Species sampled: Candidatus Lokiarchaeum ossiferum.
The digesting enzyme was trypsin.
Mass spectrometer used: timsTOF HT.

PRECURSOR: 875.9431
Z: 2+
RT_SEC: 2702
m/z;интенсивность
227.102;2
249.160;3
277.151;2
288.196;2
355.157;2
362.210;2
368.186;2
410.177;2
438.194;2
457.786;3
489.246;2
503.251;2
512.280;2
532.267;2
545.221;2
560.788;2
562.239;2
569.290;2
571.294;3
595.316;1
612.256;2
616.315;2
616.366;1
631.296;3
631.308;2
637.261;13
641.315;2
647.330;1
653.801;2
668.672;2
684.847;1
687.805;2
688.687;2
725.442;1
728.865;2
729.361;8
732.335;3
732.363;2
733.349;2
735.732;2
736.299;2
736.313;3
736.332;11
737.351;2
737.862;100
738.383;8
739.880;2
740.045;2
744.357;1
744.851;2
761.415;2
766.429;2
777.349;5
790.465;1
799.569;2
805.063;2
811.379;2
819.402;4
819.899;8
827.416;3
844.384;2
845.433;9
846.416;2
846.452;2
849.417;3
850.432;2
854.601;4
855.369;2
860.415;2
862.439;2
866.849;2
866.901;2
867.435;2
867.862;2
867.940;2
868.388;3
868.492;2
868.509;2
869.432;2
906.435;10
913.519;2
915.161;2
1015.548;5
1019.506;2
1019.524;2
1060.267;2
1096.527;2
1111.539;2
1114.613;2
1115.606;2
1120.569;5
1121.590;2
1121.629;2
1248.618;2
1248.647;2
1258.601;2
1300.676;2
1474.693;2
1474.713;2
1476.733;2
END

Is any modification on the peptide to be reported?
Modifications to report: none.

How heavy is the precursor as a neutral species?
By the relation M = (m/z − 1.00728) × 2, M is 1749.872 Da.

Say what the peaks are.
y15²⁺	737.862
y7	637.261
y8	736.332
y10	906.435
b7	845.433
y16²⁺ isotope	819.899
y15-NH3²⁺	729.361
y12	1120.569
b9	1015.548
y16²⁺	819.402
y9	849.417
b7-H2O	827.416
a2	249.160
y13	1248.618
y15	1474.713
y13-NH3²⁺	616.315
b5	631.308
y12²⁺	560.788
y15-H2O²⁺	728.865
internal-PEQTL	569.290
precursor-NH3²⁺ isotope	867.940
y6-H2O	562.239
b2	277.151
y11	1019.524
precursor-NH3²⁺	867.435
b6	732.363
internal-PE	227.102
b10	1114.613
b4	503.251
b12	1300.676

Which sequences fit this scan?
LYPEQTLGIVGESGCGK
ID confidence: 0.99
Could also be: n/a